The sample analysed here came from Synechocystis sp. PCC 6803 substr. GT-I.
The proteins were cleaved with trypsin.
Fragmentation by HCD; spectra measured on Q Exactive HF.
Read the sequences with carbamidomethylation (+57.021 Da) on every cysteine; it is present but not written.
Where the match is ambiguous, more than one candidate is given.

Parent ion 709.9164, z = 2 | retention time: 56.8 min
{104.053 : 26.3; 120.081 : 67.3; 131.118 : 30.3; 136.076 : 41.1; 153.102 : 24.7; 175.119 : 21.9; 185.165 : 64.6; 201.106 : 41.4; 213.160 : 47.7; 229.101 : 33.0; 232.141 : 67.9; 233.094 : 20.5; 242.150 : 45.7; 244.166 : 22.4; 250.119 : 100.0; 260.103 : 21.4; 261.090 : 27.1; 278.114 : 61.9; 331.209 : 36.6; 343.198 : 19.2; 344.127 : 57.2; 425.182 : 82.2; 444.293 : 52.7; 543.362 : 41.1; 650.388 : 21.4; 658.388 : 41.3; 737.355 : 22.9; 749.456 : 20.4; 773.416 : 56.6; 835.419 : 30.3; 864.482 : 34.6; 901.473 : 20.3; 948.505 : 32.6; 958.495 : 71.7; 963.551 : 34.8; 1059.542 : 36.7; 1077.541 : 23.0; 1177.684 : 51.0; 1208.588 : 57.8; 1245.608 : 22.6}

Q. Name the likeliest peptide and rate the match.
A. LQTLVDVGLGYIK (0.99)

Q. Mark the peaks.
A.
650.388: y6
749.456: y7
864.482: y8
963.551: y9
1177.684: y11
242.150: b2
343.198: b3
136.076: immonium Y
Likely also present: IVMELFDEVTPK, charge 2, m/z 710.87; its peaks: b2 213.160, y2 244.166, y7 835.419, y8 948.505, y9 1077.541, y10 1208.588